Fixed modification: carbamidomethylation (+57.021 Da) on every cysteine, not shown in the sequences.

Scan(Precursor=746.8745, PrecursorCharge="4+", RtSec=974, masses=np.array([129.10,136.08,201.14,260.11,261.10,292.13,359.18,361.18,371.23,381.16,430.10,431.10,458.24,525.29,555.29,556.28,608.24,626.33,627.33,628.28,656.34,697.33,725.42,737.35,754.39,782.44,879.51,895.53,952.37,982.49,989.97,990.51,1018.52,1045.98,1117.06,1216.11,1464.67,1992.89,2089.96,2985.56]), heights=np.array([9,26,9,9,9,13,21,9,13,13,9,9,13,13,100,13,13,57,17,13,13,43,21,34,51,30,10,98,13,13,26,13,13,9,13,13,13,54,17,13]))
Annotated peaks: y3 361.18, y4 458.24, y5 555.29, y6 626.33, y7 754.39, y18 1992.89, y19 2089.96, y19+++ 697.33, b3 371.23, b7 725.42, b8 782.44, b9 895.53, b19+++ 656.34, y7-NH3 737.35, Imm-Y 136.08
Assignment: LKEPTGVGLPPNGYDKGENTYQAPPADR, 90%
Mods: none
Molecular formula: C131H202N36O44
Mass error: +0.4 ppm
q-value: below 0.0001

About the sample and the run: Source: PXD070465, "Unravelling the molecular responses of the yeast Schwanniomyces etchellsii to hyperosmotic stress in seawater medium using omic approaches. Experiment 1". Sample details: organism: Schwanniomyces etchellsii; strain: CECT 11406; material: yeast cells. The peptides come from proteins digested with trypsin. The mass spectrometer was TripleTOF 6600+.